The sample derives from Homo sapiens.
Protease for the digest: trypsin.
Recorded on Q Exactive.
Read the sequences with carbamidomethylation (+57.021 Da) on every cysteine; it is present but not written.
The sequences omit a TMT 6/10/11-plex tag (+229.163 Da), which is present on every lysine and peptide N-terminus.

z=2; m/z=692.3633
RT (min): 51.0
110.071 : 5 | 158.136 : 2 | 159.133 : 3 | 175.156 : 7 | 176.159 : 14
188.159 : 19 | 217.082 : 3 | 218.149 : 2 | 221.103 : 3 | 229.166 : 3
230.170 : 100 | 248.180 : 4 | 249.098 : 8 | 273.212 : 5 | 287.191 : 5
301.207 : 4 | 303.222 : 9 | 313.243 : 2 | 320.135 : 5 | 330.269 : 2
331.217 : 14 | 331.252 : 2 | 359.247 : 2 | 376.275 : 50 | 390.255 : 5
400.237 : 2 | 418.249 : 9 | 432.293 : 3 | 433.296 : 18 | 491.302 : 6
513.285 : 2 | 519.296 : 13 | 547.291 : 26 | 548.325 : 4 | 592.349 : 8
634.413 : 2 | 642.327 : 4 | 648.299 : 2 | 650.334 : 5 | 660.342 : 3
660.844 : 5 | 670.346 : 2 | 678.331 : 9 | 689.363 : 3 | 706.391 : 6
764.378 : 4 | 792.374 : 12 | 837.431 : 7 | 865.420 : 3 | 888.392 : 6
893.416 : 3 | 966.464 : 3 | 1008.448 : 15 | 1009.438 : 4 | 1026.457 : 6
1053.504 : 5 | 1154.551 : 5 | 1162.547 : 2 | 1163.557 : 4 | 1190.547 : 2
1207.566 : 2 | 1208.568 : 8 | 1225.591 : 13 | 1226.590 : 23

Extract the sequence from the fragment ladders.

The precursor, m/z 692.3633 with charge state 2+, has neutral mass 1382.712 Da.

y ladder, starting at 19.018 for water plus a proton, read from the C-terminus:
y1 376.275: +357.257 = K(+229.16)
y2 491.302: +115.027 = D
y3 592.349: +101.047 = T
y4 706.391: +114.042 = N
y5 837.431: +131.040 = M
y7 1053.504: +216.073 = a gap, perhaps D + T, or E + S
From the last y ion to the whole peptide (MH+): 330.22 = T with the terminal +229.16

b ladder as read from the N-terminus, with a proton (1.007) as the base:
b1 331.217: +330.210 = T with the terminal +229.16
b2 418.249: +87.032 = S
b3 547.291: +129.042 = E
b4 678.331: +131.040 = M
b5 792.374: +114.043 = N
b6 893.416: +101.042 = T
b7 1008.448: +115.032 = D
Remainder from the last b ion to MH+ minus water: 357.26 = K(+229.16)

Sequence matched: TSEMNTDK (theoretical mass 1382.712 Da).

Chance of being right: 99%
Labelled peaks:
230.170,tag ion
303.222,a1
331.217,b1
359.247,y1-17
376.275,y1
390.255,a2
400.237,b2-18
418.249,b2
491.302,y2
519.296,a3
547.291,b3
592.349,y3
650.334,a4
678.331,b4
689.363,y4-17
706.391,y4
764.378,a5
792.374,b5
837.431,y5
893.416,b6
1008.448,b7
1053.504,y7